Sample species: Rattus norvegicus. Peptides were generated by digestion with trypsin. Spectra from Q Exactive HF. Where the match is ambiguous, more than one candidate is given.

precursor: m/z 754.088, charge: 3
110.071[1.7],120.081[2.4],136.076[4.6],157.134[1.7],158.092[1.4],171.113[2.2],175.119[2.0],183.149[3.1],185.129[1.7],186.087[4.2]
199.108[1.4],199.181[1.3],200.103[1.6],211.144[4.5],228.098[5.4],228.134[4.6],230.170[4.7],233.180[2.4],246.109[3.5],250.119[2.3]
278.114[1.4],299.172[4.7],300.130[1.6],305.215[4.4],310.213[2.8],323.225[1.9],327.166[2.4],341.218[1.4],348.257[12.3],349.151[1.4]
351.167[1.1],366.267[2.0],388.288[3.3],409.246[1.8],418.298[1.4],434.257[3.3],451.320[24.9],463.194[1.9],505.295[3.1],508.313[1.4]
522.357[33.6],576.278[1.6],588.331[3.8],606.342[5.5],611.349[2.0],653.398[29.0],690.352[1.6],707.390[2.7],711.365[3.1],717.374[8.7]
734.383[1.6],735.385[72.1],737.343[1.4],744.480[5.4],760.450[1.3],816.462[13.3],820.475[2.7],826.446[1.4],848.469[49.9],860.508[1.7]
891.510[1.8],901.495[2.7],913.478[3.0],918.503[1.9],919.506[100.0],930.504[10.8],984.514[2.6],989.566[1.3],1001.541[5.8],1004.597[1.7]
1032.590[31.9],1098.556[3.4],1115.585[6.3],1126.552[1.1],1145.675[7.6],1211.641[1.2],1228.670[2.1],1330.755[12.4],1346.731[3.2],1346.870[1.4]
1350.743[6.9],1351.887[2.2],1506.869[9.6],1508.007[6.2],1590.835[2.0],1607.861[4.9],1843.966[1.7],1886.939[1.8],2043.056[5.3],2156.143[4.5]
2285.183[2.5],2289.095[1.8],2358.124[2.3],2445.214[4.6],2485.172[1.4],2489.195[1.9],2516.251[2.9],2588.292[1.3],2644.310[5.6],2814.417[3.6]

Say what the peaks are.
451.320: y1 | 522.357: y2 | 653.398: y3 | 816.462: y4 | 930.504: y5 | 1001.541: y6 | 1115.585: y7 | 1228.670: y8 | 434.257: b1 | 505.295: b2 | 606.342: b3 | 735.385: b4 | 848.469: b5 | 919.506: b6 | 1032.590: b7 | 1145.675: b8 | 1330.755: b10 | 1607.861: b12 | 913.478: y5-NH3 | 984.514: y6-NH3 | 1098.556: y7-NH3 | 1211.641: y8-NH3 | 588.331: b3-H2O | 717.374: b4-H2O | 901.495: b6-H2O | 1590.835: b12-NH3 | 707.390: a4 | 820.475: a5 | 891.510: a6 | 1004.597: a7 | 157.134: internal-IA-CO | 158.092: internal-NA-CO | 185.129: internal-IA | 186.087: internal-NA | 228.134: internal-LN | 250.119: internal-NY-CO | 278.114: internal-NY | 299.172: internal-LNA | 300.130: internal-NAN | 341.218: internal-ILN | 349.151: internal-ANY | 463.194: internal-NANY | 136.076: immonium Y | 305.215: intact tag

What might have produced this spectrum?
(tmtpro)-EATEIAILNANYMAK(tmtpro)
How sure: firm

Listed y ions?
y1, y2, y3, y4, y5, y6, y7 and y8.

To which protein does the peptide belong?
Glycine cleavage system P protein (Gldc, A0A8I6AWV3), residues 820 to 834 (other genes whose proteins hold it: 1).

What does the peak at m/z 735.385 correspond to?
The ion observed at m/z 735.385 is b4. It represents the first 4 residues (EATE), charge 1+.